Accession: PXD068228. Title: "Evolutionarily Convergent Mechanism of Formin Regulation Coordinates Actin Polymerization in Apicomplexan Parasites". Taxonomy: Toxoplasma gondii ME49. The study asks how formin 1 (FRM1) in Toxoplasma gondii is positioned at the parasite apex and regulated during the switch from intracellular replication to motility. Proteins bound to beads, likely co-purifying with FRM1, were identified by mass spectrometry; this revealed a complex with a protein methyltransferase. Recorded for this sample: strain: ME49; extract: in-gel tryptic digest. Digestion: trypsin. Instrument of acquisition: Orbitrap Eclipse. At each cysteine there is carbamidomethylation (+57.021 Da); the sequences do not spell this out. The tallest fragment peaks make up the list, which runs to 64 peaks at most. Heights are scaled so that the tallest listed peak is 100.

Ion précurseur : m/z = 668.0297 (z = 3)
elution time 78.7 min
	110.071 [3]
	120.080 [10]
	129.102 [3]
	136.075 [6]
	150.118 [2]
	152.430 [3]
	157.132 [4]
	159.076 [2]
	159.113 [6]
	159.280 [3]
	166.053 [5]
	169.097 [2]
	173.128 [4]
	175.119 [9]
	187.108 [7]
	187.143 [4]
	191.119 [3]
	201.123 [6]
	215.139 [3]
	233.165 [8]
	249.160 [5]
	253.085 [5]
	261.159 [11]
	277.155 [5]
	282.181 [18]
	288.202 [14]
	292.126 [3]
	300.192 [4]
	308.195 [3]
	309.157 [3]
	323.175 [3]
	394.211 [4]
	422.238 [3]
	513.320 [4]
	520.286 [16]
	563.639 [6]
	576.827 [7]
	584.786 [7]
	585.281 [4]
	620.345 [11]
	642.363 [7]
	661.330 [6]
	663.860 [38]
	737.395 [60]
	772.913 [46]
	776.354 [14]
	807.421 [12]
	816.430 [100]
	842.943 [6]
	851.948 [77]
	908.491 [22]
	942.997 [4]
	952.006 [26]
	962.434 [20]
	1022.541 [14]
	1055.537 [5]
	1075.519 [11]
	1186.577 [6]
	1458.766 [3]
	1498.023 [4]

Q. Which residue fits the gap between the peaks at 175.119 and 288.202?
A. The spacing comes out at 113.083. That corresponds to leucine or isoleucine (L/I), residue mass 113.084.

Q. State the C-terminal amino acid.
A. It is arginine (R).

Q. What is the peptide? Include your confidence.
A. VSLASAFSSLPSGRPGAELR
Probability: 0.99

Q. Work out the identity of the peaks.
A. imm F (120.08); AS internal (159.08); a(2) (159.11); b(2)-H2O (169.10); SL-CO internal (173.13); y(1) (175.12); b(2) (187.11); SL internal (201.12); b(3)-H2O (282.18); y(2) (288.20); b(3) (300.19); y(10)(2+) (520.29); y(11)(2+) (576.83); y(12)(2+) (620.35); y(6) (642.36); y(13)(2+) (663.86); y(14)(2+) (737.40); y(15)(2+) (772.91); y(16)-H2O(2+) (807.42); y(16)(2+) (816.43); y(17)-H2O(2+) (842.94); y(17)(2+) (851.95); y(18)(2+) (908.49); y(19)-H2O(2+) (943.00); y(19)(2+) (952.01); y(10)-NH3 (1022.54)

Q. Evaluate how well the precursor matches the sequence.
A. Theoretical m/z = 668.0287, thus error = +1.5 ppm.

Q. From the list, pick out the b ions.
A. b2 and b3.